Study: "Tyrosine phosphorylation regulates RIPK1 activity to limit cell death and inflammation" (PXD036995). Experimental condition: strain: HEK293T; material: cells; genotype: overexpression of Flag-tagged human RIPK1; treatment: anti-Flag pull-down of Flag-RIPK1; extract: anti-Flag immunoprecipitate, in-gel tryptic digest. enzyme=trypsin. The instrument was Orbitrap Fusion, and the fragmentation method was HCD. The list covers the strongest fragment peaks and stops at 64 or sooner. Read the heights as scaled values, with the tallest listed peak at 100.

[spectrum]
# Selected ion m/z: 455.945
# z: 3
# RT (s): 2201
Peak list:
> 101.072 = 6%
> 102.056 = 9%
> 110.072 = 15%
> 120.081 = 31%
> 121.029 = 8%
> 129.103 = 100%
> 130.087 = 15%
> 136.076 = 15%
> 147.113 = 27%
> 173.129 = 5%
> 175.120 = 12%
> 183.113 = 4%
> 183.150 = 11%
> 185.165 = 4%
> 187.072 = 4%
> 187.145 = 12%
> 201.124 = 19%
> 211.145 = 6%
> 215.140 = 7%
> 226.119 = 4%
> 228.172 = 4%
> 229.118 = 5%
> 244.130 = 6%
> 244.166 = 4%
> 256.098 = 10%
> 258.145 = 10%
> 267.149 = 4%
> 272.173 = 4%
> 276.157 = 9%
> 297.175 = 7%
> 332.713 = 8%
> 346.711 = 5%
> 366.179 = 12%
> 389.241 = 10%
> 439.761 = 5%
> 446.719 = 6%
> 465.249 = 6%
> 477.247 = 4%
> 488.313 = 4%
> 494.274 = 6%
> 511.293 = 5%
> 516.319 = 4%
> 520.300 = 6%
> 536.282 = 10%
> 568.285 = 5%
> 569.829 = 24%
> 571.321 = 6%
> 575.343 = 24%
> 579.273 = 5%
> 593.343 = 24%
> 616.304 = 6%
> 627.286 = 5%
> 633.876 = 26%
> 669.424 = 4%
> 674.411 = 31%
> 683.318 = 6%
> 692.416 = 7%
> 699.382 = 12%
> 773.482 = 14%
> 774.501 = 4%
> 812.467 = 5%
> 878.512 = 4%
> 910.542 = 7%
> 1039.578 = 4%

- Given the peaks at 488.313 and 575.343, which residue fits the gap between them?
  gap=87.030; residue=serine (S); residue mass=87.032

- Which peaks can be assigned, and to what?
  imm E = 102.056, imm H = 110.072, y1-H2O = 129.103, y1-NH3 = 130.087, y1 = 147.113, int. VE-CO = 201.124, b2-NH3 = 211.145, b2 = 228.172, int. VE = 229.118, y2-H2O = 258.145, y2 = 276.157, b5(2+) = 297.175, b6(2+) = 346.711, int. VEH = 366.179, y3 = 389.241, b8(2+) = 439.761, int. VEHV = 465.249, y4 = 488.313, int. KVEH = 494.274, y9-H2O(2+) = 511.293, y9(2+) = 520.300, y10(2+) = 569.829, y5 = 575.343, b5 = 593.343, y11(2+) = 633.876, y6 = 674.411, b6 = 692.416, y7 = 773.482, b8 = 878.512, y8 = 910.542, y9 = 1039.578

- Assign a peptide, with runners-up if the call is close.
  1. VKVEHVVSVLEK - confident

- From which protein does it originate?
  UDP-glucose:glycoprotein glucosyltransferase 1 (UGGT1, Q9NYU2), residues 584 to 595.

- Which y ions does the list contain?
  y1, y2, y3, y4, y5, y6, y7, y8, y9, y10 and y11.

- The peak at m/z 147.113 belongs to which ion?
  mz=147.113; ion=y1; description=the last residue (K), charge 1+

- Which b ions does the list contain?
  b2, b5, b6 and b8.